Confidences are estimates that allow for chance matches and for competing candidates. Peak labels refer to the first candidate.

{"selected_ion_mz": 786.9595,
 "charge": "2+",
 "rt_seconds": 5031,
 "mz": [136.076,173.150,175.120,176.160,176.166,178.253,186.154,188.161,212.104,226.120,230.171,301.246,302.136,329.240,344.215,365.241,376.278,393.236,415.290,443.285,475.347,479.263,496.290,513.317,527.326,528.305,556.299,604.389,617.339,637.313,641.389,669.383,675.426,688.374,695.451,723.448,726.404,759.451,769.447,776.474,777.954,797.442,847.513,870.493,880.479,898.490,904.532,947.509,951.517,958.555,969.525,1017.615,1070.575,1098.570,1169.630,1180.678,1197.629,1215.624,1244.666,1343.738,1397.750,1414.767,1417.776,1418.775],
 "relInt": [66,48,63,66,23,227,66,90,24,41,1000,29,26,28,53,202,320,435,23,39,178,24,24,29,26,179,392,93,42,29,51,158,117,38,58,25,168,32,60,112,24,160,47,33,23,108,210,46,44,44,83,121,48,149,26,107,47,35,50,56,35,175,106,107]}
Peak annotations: 376.278 = y1, 475.347 = y2, 604.389 = y3, 675.426 = y4, 776.474 = y5, 847.513 = y6, 904.532 = y7, 1017.615 = y8, 1180.678 = y9, 393.236 = b1, 556.299 = b2, 669.383 = b3, 726.404 = b4, 797.442 = b5, 898.490 = b6, 969.525 = b7, 1098.570 = b8, 1197.629 = b9, 759.451 = y5-NH3, 880.479 = b6-H2O, 951.517 = b7-H2O, 365.241 = a1, 528.305 = a2, 641.389 = a3, 769.447 = a5, 870.493 = a6, 1070.575 = a8, 777.954 = prec-H2O²⁺, 302.136 = int TAE, 136.076 = immonium Y, 230.171 = intact tag
Top hit: [TMT6plex]-YYLGATAEVK[TMT6plex] (0.99)
Modifications: a TMT 6/10/11-plex tag on the N-terminus and a TMT 6/10/11-plex tag on K10; Molecular formula: C68[13C]8H119N13[15N]2O20; Precursor error: +5.1 ppm; Precursor neutral mass: 1571.904 Da

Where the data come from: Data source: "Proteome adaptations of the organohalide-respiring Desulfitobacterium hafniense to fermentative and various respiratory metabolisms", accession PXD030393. Sample species: Desulfitobacterium hafniense DCB-2. Conditions of this sample: strain: DCB-2; material: cells; extract: OFF-Gel peptide fraction; fraction: 07. Proteins were digested with trypsin. Peptides were fragmented with HCD and the spectra were recorded on Orbitrap Fusion Lumos.